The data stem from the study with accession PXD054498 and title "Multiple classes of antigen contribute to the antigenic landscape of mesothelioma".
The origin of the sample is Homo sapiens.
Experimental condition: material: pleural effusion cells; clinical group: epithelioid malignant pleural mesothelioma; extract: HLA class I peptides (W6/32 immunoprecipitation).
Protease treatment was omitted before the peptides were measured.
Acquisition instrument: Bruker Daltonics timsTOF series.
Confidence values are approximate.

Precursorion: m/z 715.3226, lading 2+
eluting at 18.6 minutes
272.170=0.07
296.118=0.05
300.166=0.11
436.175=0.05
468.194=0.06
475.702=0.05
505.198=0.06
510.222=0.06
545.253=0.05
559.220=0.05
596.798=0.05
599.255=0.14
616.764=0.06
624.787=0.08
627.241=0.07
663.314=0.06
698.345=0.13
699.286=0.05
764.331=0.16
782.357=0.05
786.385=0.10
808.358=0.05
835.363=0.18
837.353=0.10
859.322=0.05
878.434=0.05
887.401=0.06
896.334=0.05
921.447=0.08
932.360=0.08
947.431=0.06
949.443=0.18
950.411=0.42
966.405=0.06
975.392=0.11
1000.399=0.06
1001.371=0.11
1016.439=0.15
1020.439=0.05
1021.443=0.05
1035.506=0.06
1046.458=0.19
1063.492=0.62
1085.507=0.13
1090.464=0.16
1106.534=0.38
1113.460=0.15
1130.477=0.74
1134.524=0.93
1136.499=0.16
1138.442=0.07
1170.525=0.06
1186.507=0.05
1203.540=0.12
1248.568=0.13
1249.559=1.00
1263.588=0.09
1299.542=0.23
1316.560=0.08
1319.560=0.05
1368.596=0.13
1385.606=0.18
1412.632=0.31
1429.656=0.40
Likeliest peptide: IWNERSYNANY
Estimated probability: 0.99
Modifications: none
Molecular formula: C64H88N18O20
Explained intensity: 50%
Cleavages seen: 9 of 10
Source protein: Galactocerebrosidase (GALC, P54803)
Residues: 195-205
Interpreted peaks:
296.118  y2 +NY
887.401  y7
1016.439  y8 +E
1130.477  y9 +N
1316.560  y10 +W
300.166  b2 +IW
786.385  b6
949.443  b7 +Y
1063.492  b8 +N
1134.524  b9 +A
1248.568  b10 +N
624.787  b10++
627.241  y5-NH3
1113.460  y9-NH3
1299.542  y10-NH3
1046.458  b8-NH3
272.170  a2
921.447  a7
1035.506  a8
1106.534  a9
1429.656  prec
436.175  internal SYNA